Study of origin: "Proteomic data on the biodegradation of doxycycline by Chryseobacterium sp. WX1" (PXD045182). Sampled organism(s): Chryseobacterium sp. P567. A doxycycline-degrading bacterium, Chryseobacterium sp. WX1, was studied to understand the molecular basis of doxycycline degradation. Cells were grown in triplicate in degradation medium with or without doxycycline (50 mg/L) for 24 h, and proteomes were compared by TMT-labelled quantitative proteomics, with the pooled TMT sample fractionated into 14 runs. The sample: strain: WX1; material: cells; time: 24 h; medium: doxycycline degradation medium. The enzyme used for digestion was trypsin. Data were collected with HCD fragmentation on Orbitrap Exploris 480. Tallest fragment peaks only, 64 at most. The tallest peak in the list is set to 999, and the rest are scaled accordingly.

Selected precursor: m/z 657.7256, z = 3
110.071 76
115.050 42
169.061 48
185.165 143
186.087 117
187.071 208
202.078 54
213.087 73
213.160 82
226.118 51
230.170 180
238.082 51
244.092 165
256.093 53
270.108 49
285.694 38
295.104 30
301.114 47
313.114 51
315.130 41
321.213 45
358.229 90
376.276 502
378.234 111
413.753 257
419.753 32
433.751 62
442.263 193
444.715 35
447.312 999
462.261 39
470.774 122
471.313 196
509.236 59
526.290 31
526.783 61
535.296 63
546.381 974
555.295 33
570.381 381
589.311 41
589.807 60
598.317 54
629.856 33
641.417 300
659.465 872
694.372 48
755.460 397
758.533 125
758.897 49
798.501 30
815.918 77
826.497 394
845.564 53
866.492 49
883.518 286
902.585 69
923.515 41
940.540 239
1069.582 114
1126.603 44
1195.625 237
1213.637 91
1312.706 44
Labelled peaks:
- 376.276: y(1)+
- 447.312: y(2)+
- 546.381: y(3)+
- 659.465: y(4)+
- 758.533: y(5)+
- 845.564: y(6)+
- 902.585: y(7)+
- 358.229: b(1)+
- 471.313: b(2)+
- 570.381: b(3)+
- 641.417: b(4)+
- 755.460: b(5)+
- 826.497: b(6)+
- 883.518: b(7)+
- 940.540: b(8)+
- 1069.582: b(9)+
- 1126.603: b(10)+
- 1213.637: b(11)+
- 1312.706: b(12)+
- 866.492: b(7)-NH3+
- 923.515: b(8)-NH3+
- 1195.625: b(11)-H2O+
- 798.501: a(6)+
- 115.050: int GG
- 169.061: int GE-H2O
- 185.165: int IV-CO
- 186.087: int AN
- 187.071: int GE
- 213.160: int IV
- 244.092: int GGE
- 301.114: int GGEG
- 315.130: int AGGE
- 230.170: cleaved tag
Top candidate: (+229.16)-QIVANAGGEGSVIVAK(+229.16)
Chance of being right: 99%
Share of listed intensity explained: 79%; Backbone bonds with an ion: 15 of 15; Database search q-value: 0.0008; Residues the ladder does not order: none